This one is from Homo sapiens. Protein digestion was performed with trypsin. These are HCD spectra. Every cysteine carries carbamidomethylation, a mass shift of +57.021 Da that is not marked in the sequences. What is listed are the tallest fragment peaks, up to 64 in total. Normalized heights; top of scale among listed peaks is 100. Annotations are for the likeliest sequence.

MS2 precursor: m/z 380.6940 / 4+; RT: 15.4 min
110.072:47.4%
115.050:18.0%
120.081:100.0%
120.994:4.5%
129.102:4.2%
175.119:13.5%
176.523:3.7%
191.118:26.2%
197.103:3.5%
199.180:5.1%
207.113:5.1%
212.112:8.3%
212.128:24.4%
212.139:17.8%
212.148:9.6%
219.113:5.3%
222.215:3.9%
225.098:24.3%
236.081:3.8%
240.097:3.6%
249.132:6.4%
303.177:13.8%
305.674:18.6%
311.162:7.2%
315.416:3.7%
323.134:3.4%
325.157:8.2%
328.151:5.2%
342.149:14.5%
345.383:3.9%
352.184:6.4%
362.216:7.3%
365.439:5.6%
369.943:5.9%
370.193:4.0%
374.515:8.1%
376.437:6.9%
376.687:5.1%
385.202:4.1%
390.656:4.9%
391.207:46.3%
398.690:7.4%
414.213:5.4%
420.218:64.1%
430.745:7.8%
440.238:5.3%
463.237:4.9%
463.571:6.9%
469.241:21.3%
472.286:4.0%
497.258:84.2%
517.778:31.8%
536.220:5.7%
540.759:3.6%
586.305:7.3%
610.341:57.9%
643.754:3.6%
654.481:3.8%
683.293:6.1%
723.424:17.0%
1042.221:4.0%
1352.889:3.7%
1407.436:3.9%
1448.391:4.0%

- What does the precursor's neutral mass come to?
  The m/z less the proton mass (1.00728), all multiplied by 4, is 1518.747 Da.

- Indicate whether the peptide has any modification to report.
  Yes, it bears carbamylation on the N-terminus.

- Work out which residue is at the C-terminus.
  R = arginine.

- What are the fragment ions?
  imm(H) (110.072); b1 (115.050); imm(F) (120.081); y1 (175.119); internal-SH-CO (197.103); internal-SH (225.098); y4²⁺ (249.132); y2 (303.177); y5²⁺ (305.674); y11⁴⁺ (315.416); y12⁴⁺ (352.184); y6²⁺ (362.216); prec-NH3⁴⁺ (376.437); prec-NH3⁴⁺ 13C (376.687); y10³⁺ (391.207); y11³⁺ (420.218); y7²⁺ (430.745); y3 (440.238); y12³⁺ (469.241); y4 (497.258); y9²⁺ (517.778); b10²⁺ (540.759); y10²⁺ (586.305); y5 (610.341); y6 (723.424)

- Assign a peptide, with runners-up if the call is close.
  [+43.0058]-AFSHSSHLIGHQR
Confidence in the match: 99%